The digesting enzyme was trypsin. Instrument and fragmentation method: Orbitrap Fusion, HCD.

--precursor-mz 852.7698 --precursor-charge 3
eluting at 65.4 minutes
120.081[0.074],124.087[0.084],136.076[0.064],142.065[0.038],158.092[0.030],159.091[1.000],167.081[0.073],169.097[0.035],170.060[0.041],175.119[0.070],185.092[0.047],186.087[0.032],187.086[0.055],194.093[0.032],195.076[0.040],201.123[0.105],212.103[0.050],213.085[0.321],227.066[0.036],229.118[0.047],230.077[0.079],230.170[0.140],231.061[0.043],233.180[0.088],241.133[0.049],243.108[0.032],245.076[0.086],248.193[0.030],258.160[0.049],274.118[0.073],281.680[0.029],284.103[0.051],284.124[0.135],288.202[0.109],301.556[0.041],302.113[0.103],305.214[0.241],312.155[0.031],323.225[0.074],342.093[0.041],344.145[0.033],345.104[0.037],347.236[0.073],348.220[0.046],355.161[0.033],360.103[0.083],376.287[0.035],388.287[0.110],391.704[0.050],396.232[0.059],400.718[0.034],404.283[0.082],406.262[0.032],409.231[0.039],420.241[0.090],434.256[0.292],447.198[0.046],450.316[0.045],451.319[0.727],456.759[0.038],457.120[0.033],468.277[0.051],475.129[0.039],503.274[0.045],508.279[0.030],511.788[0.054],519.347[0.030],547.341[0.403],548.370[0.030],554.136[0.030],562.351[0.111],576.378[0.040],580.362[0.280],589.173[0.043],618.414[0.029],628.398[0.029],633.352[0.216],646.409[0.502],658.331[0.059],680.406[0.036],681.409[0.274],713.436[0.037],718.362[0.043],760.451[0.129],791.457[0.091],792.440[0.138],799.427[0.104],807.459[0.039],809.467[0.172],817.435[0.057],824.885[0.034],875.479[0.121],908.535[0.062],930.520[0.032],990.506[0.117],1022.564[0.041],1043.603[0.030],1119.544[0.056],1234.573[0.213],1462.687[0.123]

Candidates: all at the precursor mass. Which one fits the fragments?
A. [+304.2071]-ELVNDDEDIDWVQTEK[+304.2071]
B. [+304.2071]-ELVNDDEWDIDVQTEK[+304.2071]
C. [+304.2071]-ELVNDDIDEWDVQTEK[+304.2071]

(A)
The counts of b and y ions that match are 14 for A, 12 for B and 11 for C.

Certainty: 0.99
Annotation:
y1: 451.319
y2: 580.362
y3: 681.409
y4: 809.467
y5: 908.535
b1: 434.256
b2: 547.341
b3: 646.409
b4: 760.451
b5: 875.479
b6: 990.506
b7: 1119.544
b8: 1234.573
b10: 1462.687
y2-H2O: 562.351
y2-H2O++: 281.680
y4-H2O: 791.457
y4-NH3: 792.440
y4-H2O++: 396.232
b3-H2O: 628.398
a1: 406.262
a2: 519.347
a3: 618.414
internal-DI-CO: 201.123
internal-DE-H2O: 227.066
internal-DI: 229.118
internal-ND: 230.077
internal-DD: 231.061
internal-DE: 245.076
internal-DW-CO: 274.118
internal-DW: 302.113
internal-DDE-H2O: 342.093
internal-DID: 344.145
internal-NDD: 345.104
internal-DDE: 360.103
internal-DDED: 475.129
Imm-W: 159.091
intact tag: 305.214